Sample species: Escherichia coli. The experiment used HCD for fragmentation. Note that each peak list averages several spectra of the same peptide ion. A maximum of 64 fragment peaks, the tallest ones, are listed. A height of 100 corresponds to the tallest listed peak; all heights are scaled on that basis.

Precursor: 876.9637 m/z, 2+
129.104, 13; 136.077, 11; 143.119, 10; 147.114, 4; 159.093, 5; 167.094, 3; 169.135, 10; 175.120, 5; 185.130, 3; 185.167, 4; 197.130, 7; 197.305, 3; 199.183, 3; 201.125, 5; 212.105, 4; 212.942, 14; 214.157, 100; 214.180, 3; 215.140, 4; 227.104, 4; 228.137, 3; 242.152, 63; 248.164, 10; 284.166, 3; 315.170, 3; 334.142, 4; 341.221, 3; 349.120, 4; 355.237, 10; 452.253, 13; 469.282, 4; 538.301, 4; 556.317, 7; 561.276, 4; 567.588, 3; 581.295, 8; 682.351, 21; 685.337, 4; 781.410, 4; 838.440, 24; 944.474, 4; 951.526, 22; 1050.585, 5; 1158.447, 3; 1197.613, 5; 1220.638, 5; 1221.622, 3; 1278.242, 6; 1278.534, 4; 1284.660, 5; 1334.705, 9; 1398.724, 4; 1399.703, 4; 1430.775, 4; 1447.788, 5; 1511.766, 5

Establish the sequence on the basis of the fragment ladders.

Precursor at m/z 876.9637 and 2+, hence neutral mass 1751.913 Da.

The y series is read from the C-terminus and starts from water plus a proton (19.018):
y1 147.114: +128.096 = K
y2 248.164: +101.050 = T
y4 452.253: +204.089 = tentatively F + G, order unknown
y5 581.295: +129.042 = E
y6 682.351: +101.056 = T
y7 781.410: +99.059 = V
y8 838.440: +57.030 = G
y9 951.526: +113.086 = L/I
y10 1050.585: +99.059 = V
y11 1197.613: +147.028 = M(+15.99)
y12 1284.660: +87.047 = S
Final y -> MH+: 468.26 = an unresolved gap

b series (read from the N-terminus; start 1.007, a proton):
b2 242.152: +241.145 = tentatively L/I + Q, order unknown
b3 355.237: +113.085 = L/I
b4 469.282: +114.045 = N
b5 556.317: +87.035 = S

Putting the steps together: <241.145>LNSM(ox)VLGVTE<204.089>TK. This is not a full sequence. Leu and Ile weigh the same, so both are written L.

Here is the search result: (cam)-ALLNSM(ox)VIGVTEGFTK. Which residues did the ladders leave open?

241.145: (cam)-AL, 241.143 by calculation
204.089: GF, 204.090 by calculation
Whole peptide: calculated 1751.913 Da, measured 1751.913.

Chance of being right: 99%
Matched peaks: 129.104 -> y1-H2O; 147.114 -> y1; 201.125 -> int VT; 214.157 -> a2; 228.137 -> int LN; 242.152 -> b2; 248.164 -> y2; 315.170 -> int LNS; 334.142 -> int SM(ox)V; 341.221 -> int LLN; 349.120 -> int NSM(ox); 355.237 -> b3; 452.253 -> y4; 469.282 -> b4; 538.301 -> b5-H2O; 556.317 -> b5; 581.295 -> y5; 682.351 -> y6; 685.337 -> b6-H2O; 781.410 -> y7; 838.440 -> y8; 951.526 -> y9; 1050.585 -> y10; 1197.613 -> y11; 1284.660 -> y12; 1334.705 -> y13-CH4SO; 1398.724 -> y13; 1447.788 -> y14-CH4SO; 1511.766 -> y14